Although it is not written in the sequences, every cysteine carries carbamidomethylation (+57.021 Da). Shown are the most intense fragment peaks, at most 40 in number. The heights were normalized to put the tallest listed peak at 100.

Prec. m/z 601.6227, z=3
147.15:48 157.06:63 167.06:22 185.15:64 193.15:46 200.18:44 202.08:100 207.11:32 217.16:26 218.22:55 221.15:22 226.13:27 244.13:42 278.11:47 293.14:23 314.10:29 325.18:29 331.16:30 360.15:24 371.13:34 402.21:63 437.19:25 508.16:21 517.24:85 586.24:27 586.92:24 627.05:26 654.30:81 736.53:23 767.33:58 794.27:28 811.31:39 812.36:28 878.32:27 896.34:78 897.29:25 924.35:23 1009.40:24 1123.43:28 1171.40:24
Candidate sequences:
  SNEGYENIELHN(+0.98)ALAK (confident)
Mods: deamidation on N12
Molecular formula: C77H119N21O29
Precursor mass error: -1.1 ppm
Explained intensity: 56%
Neutral mass: 1801.846 Da
Residues the ladder does not order: S1-N2, E3-Y5, A13-L14
Assignments:
mz,ion
202.08,b2
517.24,y5
654.30,y6
896.34,y8
402.21,y4
767.33,y7
218.22,y2
147.15,y1
200.18,y2-H2O
331.16,y3 or b3
314.10,b3-NH3 or y3-NH3
1123.43,y10
794.27,b7
878.32,y8-H2O
627.05,y11++
897.29,y8 isotope
1009.40,y9
360.15,a4
736.53,b13++ or y13++

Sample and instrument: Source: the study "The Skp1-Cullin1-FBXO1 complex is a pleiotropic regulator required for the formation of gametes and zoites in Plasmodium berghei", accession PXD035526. Species: Plasmodium berghei anka. Sample conditions: strain: ANKA; extract: anti-HA co-immunoprecipitation. Fragment masses are of low resolution, good to about 0.5 m/z.